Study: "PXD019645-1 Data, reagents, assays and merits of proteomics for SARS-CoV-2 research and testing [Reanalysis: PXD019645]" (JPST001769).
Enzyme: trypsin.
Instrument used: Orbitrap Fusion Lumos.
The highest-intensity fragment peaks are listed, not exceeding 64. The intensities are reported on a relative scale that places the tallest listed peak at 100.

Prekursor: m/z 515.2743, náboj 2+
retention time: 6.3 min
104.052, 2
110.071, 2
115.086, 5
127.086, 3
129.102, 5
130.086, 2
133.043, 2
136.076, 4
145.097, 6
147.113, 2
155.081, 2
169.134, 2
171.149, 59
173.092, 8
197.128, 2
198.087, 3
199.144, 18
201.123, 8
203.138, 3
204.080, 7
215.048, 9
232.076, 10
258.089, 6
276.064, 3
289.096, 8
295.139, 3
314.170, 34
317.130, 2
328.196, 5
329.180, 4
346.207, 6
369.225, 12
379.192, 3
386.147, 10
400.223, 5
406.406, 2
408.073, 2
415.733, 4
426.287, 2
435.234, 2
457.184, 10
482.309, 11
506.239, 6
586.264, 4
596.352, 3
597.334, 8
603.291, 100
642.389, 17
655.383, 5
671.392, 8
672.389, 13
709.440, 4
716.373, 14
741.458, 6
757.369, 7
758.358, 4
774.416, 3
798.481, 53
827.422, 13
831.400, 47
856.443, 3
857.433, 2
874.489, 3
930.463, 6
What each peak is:
147.113: y1 +K
346.207: y3 +QA
506.239: y4 +C(+57.02)
603.291: y5 +P
716.373: y6 +I
831.400: y7 +D
930.463: y8 +V
199.144: b2 +VV
314.170: b3 +D
129.102: y1-H2O
130.086: y1-NH3
201.123: y2-NH3
328.196: y3-H2O
329.180: y3-NH3
586.264: y5-NH3
171.149: a2
258.089: internal-PC(+57.02)
289.096: internal-C(+57.02)Q
386.147: internal-PC(+57.02)Q
457.184: internal-PC(+57.02)QA
133.043: imm(C(cam))
Likeliest peptide: VVDIPC(+57.02)QAK (99%)
PTMs: carbamidomethylation on C6
Molecular formula: C44H76N12O14S
Calculated monoisotopic mass: 1028.5325 Da
Error: +1.5 ppm
Explained intensity: 57%
Backbone bonds with an ion: 7 of 8
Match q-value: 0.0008
Measured neutral mass: 1028.534 Da